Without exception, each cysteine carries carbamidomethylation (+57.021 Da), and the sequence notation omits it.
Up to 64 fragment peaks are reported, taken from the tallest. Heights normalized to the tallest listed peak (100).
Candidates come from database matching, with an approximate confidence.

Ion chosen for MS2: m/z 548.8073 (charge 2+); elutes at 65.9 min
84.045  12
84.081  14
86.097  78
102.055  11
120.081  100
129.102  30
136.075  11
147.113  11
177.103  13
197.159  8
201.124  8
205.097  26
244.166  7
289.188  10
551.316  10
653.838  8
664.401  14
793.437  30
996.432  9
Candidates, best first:
1. FGVEIYVAAK | secure
PTMs: none
Calculated mass: 1095.5964 Da
Precursor mass error: +3.3 ppm
Cleavages seen: 6 of 9
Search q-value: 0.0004
From protein: Probable transcriptional regulatory protein SMU_1789c (SMU_1789c, Q8DSJ4)
Organism: Streptococcus mutans
Neutral mass: 1095.600 Da
Order not fixed by the main ion series: F1-G2, Y6-V7
Assigned peaks:
E-18 immonium	84.045
K-17 immonium	84.081
L/I immonium	86.097
E immonium	102.055
F immonium	120.081
y1-18	129.102
Y immonium	136.075
y1	147.113
a2	177.103
y2-17	201.124
b2	205.097
y3	289.188
y5	551.316
y6	664.401
y7	793.437

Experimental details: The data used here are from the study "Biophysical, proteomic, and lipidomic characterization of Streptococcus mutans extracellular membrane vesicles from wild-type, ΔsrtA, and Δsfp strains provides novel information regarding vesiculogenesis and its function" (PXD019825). Sample source (organism): Streptococcus mutans serotype C. Bligh and Dyer protein extraction, trypsin/Lys-C digestion, nanoLC on C18 with a 260 min gradient, Q Exactive HF Orbitrap, label-free, data-dependent acquisition. Sample details: material: cytoplasmic membrane; medium: Terleckyj defined medium; genotype: sfp deletion. For digestion, trypsin was used. The mass spectrometer was Q Exactive HF.